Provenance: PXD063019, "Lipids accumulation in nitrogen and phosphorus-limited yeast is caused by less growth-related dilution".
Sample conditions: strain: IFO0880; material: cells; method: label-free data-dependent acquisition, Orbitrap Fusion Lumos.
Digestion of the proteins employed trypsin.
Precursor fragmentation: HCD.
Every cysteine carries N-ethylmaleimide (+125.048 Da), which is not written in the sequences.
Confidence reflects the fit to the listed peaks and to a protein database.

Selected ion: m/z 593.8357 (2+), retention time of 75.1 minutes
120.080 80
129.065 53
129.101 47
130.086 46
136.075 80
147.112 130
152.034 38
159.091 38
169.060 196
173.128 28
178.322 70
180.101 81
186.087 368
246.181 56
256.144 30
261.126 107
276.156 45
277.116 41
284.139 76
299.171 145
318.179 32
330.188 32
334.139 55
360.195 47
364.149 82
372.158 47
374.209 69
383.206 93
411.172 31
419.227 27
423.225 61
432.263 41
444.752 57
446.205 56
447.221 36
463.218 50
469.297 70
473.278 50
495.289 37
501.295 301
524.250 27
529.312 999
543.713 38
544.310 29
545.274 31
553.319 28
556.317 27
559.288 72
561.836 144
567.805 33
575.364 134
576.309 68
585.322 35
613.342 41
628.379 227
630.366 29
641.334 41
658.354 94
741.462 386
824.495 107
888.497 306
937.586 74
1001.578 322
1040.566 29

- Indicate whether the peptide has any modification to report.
  Yes. To report: oxidation on M4.

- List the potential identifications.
  GQLM[Oxidation]LVPWVK
Match probability: 0.99
Other candidates: none in contention

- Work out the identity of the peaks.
  129.101 → y1-H2O
130.086 → y1-NH3
147.112 → y1
159.091 → Imm-W
169.060 → b2-NH3
186.087 → b2
246.181 → y2
256.144 → int(PW-CO)
261.126 → int(LM[Oxidation])
284.139 → int(PW)
299.171 → b3
360.195 → int(M[Oxidation]LV)
374.209 → int(LM[Oxidation]L)
383.206 → int(VPW)
432.263 → y3
444.752 → y7^2
446.205 → b4
469.297 → y8-CH4SO^2
473.278 → int(LM[Oxidation]LV)
495.289 → b5-CH4SO
501.295 → y8^2
529.312 → y4
559.288 → b5
561.836 → prec-CH4SO^2
585.322 → prec-NH3^2
628.379 → y5
630.366 → a6
641.334 → b6-NH3
658.354 → b6
741.462 → y6
824.495 → y7-CH4SO
888.497 → y7
937.586 → y8-CH4SO
1001.578 → y8
1040.566 → b9

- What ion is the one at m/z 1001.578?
  The signal at m/z 1001.578 is annotated y8: the last 8 residues (LMLVPWVK), charge 1+.

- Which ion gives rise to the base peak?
  You are looking at y4 at m/z 529.312, which corresponds to the last 4 residues (PWVK), charge 1+.